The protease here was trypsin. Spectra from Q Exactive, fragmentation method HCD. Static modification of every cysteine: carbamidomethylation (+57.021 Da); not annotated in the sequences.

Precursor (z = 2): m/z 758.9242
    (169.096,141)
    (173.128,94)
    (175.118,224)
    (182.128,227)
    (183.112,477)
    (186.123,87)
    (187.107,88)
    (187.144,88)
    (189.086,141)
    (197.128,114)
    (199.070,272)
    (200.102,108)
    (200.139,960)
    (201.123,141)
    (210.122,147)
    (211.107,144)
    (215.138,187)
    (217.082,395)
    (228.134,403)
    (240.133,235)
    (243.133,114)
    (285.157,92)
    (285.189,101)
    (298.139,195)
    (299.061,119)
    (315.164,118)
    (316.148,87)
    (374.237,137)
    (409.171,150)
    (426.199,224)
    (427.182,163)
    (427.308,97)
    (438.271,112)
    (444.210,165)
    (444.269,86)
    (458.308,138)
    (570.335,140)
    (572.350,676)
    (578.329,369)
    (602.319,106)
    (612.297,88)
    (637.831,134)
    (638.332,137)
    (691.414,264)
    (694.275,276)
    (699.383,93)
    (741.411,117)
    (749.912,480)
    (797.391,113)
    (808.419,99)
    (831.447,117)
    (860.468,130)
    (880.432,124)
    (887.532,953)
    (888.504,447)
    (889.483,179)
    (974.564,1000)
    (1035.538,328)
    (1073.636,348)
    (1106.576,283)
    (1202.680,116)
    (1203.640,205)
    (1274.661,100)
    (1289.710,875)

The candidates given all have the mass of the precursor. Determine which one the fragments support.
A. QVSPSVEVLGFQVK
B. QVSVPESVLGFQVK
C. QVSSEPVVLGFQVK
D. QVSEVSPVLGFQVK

Answer: D

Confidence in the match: 0.99
Ions assigned: 169.096 [internal VS-H2O]; 187.107 [internal VS]; 189.086 [internal SE-CO]; 197.128 [internal PV]; 199.070 [internal SE-H2O]; 200.139 [a2+]; 210.122 [b2-H2O+]; 211.107 [b2-NH3+]; 217.082 [internal SE]; 228.134 [b2+]; 298.139 [b3-NH3+]; 315.164 [b3+]; 316.148 [internal VSE]; 374.237 [y3+]; 426.199 [b4-H2O+]; 427.182 [b4-NH3+]; 444.210 [b4+]; 444.269 [y8++]; 578.329 [y5+]; 612.297 [b6-H2O+]; 691.414 [y6+]; 749.912 [precursor-H2O++]; 808.419 [b8-H2O+]; 887.532 [y8+]; 974.564 [y9+]; 1073.636 [y10+]; 1202.680 [y11+]; 1289.710 [y12+]